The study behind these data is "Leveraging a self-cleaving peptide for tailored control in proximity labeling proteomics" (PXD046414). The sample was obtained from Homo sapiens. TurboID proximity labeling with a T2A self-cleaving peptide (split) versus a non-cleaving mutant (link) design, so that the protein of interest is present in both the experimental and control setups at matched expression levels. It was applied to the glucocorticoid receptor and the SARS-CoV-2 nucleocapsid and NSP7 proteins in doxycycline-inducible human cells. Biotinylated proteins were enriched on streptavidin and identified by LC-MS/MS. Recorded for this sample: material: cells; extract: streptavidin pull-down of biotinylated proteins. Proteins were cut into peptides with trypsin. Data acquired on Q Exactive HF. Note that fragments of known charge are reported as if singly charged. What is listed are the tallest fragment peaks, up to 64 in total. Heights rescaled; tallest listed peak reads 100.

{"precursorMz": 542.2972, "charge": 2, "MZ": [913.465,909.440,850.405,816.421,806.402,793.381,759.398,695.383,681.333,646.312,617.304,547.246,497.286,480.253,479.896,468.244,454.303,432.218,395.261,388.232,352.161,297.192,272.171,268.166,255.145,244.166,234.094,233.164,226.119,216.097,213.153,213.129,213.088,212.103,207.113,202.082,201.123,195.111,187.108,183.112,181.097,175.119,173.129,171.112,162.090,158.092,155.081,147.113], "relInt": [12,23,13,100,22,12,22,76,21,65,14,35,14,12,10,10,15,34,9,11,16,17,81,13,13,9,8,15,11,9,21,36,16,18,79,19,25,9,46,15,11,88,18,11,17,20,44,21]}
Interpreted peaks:
175.12  y1
432.22  y3
547.25  y4
646.31  y5
759.40  y6
816.42  y7
913.47  y8
171.11  b2
268.17  b3
158.09  y1-NH3
212.10  int(GPG)
Assignment: LGPGLVDQER
Estimated confidence: 90%
Mods: none; Chemical formula: C46H78N14O16; Intensity explained: 34%; Bonds covered: 7 of 9; Protein: Trinucleotide repeat-containing gene 18 protein (TNRC18, O15417); Protein positions: 700-709; Protein's organism: Homo sapiens